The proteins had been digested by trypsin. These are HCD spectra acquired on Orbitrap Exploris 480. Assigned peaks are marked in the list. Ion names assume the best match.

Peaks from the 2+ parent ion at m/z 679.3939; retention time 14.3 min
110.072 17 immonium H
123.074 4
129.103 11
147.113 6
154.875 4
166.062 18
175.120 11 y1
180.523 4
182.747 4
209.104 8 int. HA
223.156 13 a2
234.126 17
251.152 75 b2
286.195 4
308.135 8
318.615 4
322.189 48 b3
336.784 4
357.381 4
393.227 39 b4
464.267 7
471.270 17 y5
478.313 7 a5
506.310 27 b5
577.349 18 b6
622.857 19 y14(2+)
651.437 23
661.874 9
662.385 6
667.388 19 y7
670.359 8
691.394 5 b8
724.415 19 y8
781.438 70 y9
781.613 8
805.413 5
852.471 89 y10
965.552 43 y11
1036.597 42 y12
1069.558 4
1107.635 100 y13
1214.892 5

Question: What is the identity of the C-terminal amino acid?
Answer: Arginine (R)

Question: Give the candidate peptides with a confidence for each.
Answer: LHAALAGGPVPAGAR
Estimated probability: 99%
Alternatives: none in contention

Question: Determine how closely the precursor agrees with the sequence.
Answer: Using the theoretical m/z of 679.3886, one obtains an error of +7.8 ppm.

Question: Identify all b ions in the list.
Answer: b2, b3, b4, b5, b6 and b8.